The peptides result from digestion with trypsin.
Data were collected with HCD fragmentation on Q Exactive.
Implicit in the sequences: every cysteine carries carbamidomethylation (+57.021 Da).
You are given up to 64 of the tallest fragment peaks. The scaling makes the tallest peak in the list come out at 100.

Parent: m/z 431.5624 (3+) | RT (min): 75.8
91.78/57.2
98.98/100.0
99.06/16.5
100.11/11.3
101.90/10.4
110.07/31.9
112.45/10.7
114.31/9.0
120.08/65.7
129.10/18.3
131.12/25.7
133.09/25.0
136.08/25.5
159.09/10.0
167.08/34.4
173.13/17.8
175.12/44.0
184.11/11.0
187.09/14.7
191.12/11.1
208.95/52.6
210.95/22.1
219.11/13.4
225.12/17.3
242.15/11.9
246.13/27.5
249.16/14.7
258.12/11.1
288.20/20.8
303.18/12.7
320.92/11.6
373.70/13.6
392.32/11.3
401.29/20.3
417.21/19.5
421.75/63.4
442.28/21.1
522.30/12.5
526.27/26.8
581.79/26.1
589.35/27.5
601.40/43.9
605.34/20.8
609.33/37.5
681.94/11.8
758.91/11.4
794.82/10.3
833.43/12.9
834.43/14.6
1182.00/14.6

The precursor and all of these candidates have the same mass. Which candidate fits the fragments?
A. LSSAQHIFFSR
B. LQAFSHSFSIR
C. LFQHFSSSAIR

Option B. Compare the matched b and y ions: 1 for A, 9 for B and 3 for C.

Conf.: 99%
Peak annotations: 110.07 [Imm-H], 120.08 [Imm-F], 175.12 [y1], 225.12 [b2-NH3], 242.15 [b2], 288.20 [y2], 373.70 [y6^2], 417.21 [y7^2], 522.30 [y4], 526.27 [y9^2], 581.79 [y10-NH3^2], 609.33 [y5], 833.43 [y7]